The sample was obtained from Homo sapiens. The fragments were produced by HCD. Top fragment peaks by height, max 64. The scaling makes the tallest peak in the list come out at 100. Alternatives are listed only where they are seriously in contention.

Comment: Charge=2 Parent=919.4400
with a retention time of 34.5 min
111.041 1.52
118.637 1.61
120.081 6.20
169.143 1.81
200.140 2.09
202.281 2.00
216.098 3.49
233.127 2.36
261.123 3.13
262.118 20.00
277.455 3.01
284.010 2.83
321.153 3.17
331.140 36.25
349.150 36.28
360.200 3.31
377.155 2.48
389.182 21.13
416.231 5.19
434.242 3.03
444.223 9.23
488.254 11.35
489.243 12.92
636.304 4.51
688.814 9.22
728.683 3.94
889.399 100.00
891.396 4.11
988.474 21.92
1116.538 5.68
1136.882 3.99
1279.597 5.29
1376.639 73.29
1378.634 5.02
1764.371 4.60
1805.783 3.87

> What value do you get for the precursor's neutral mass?
First m/z − 1.00728, then × 2: 1836.865 Da.

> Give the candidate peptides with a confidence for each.
FNSLPYQVPTSDEGGAR
Match probability: 99%

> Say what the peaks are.
889.399 = y(9)+, 1376.639 = y(13)+, 349.150 = b(3)+, 331.140 = b(3)-H2O+, 988.474 = y(10)+, 389.182 = int(PYQ), 262.118 = b(2)+, 489.243 = y(5)+, 488.254 = int(PYQV), 444.223 = b(4)-H2O+, 688.814 = y(13)++, 120.081 = immonium F, 1116.538 = y(11)+, 1279.597 = y(12)+, 360.200 = y(4)+, 321.153 = a(3)+, 261.123 = int(PY), 233.127 = int(PY-CO)

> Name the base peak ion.
m/z 889.399 corresponds to y(9)+, i.e. the last 9 residues (PTSDEGGAR), charge 1+.

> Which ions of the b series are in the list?
b2 and b3.